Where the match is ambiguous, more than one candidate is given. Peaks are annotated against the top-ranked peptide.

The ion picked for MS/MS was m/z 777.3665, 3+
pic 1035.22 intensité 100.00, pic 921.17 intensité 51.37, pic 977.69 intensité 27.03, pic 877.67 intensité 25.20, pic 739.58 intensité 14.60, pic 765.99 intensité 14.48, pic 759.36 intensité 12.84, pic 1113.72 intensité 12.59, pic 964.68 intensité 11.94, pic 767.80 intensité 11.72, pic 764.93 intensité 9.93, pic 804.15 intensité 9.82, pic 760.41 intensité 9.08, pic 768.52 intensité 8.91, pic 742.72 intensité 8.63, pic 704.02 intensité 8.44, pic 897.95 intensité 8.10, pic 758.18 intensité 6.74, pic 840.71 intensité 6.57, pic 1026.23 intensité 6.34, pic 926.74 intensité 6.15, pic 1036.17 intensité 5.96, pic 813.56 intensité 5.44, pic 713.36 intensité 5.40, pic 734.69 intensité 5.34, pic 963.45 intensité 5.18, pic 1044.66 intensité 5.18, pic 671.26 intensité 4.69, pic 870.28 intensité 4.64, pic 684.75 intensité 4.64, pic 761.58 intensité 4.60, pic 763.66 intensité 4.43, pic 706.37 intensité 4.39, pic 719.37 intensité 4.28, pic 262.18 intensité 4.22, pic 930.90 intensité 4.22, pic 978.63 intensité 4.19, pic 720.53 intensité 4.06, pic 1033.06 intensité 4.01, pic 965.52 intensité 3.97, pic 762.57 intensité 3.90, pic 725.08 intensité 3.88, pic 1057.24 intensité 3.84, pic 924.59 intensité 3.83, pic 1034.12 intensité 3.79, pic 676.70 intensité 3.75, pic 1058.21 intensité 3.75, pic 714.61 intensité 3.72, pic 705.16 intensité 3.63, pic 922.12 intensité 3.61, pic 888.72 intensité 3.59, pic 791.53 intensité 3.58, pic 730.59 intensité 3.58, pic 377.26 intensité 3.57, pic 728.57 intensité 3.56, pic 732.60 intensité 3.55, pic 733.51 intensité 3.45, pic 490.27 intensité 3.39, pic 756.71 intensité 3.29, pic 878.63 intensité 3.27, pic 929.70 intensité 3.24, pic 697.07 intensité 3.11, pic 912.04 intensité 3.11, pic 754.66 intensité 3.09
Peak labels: 262.18 [b2] | 377.26 [b3] | 490.27 [b4] | 704.02 [y12²⁺] | 706.37 [b6-H2O] | 739.58 [y13²⁺ or y19³⁺] | 804.15 [y14²⁺] | 877.67 [y15²⁺] | 921.17 [y16²⁺] | 924.59 [b8] | 963.45 [b9-H2O] | 977.69 [y17²⁺] | 1035.22 [y18²⁺]
Potential peptides:
1) NFDLSFEAGDQFTDLEKPEK - fairly confident, 90%
Modified residues: none
Elemental formula: C104H152N24O37
Calculated mass: 2329.0750 Da
Bond coverage: 6 of 19
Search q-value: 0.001
Neutral mass: 2329.078 Da
Order taken from the database: N1-F2, E7-A8, G9-K20

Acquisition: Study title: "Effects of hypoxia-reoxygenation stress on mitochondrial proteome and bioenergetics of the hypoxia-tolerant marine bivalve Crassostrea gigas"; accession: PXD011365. Sample origin: Magallana gigas. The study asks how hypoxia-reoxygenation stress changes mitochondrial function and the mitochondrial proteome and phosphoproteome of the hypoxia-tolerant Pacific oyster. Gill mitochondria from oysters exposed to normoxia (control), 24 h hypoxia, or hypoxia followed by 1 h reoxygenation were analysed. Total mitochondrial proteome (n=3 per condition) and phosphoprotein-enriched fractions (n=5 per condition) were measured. Experimental condition: material: gill mitochondria; extract: phosphoprotein-enriched mitochondrial proteins. The sample was digested using trypsin. Fragments were measured at unit resolution, so match them within 0.5 m/z.